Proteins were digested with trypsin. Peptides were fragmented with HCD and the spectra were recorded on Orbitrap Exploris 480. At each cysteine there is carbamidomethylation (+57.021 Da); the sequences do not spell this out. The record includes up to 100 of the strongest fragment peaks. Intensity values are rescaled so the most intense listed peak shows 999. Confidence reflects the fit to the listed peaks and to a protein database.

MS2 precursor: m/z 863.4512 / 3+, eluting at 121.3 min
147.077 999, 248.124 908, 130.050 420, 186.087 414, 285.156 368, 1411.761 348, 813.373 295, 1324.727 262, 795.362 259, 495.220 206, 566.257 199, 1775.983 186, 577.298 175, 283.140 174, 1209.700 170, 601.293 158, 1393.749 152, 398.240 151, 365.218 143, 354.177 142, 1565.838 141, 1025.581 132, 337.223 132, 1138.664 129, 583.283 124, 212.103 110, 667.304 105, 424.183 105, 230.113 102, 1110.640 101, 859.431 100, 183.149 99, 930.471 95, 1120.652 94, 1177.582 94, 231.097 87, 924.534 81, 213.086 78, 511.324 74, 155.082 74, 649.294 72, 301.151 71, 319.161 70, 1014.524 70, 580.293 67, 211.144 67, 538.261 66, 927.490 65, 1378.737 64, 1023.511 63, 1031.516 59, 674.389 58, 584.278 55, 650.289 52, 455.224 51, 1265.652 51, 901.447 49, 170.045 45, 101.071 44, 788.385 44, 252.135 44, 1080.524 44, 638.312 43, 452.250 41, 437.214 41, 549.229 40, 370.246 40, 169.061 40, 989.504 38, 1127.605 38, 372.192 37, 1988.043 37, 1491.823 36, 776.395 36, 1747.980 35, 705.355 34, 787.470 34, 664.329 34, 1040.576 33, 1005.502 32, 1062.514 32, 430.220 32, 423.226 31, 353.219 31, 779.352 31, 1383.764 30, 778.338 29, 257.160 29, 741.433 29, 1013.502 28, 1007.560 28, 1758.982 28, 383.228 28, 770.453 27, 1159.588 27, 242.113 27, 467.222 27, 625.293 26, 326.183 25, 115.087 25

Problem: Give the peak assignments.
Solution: y(1) 147.077, y(2) 248.124, y(3) 319.161, y(6) 601.293, y(8) 813.373, y(10) 1023.511, y(11) 1080.524, y(12) 1177.582, y(18) 2+ 901.447, b(2) 186.087, b(3) 285.156, b(4) 398.240, b(5) 511.324, b(6) 674.389, b(7) 787.470, b(8) 924.534, b(9) 1025.581, b(10) 1138.664, b(11) 1209.700, b(12) 1324.727, b(13) 1411.761, b(15) 1565.838, b(17) 1775.983, b(19) 1988.043, y(1)-NH3 130.050, y(2)-H2O 230.113, y(2)-NH3 231.097, y(3)-H2O 301.151, y(4)-H2O 372.192, y(6)-H2O 583.283, y(8)-H2O 795.362, y(10)-H2O 1005.502, y(11)-H2O 1062.514, b(2)-NH3 169.061, b(7)-NH3 770.453, b(9)-H2O 1007.560, b(10)-H2O 1120.652, b(13)-H2O 1393.749, a(3) 257.160, a(4) 370.246, a(13) 1383.764, a(17) 1747.980, internal PG 155.082, internal PL-CO 183.149, internal PL 211.144, internal PN 212.103, internal PD 213.086, internal SPG 242.113, internal PGP 252.135, internal PNA 283.140, internal PNAA 354.177, internal PGPL 365.218, internal PLPD 423.226, internal PDPN 424.183, internal PNAAT 455.224, internal PDPNA 495.220, internal PDPNAA 566.257, internal PGPLPD 577.298, imm(Q) 101.071

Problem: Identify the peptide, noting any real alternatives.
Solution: ANVILYLHTLADSPGPLPDPNAATQ (99%)

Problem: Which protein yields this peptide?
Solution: Memmbrane-bound cytochrome c (cycM, Q1MN22, Rhizobium johnstonii), residues 163 to 187; it is shared, with other genes numbering 2.

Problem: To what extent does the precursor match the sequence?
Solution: The expected m/z is 863.4500, making the error +1.4 ppm.

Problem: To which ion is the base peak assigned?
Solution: m/z 147.077 is assigned as y(1), that is, the last residue (Q), charge 1+.

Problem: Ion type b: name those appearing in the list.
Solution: b2, b3, b4, b5, b6, b7, b8, b9, b10, b11, b12, b13, b15, b17 and b19.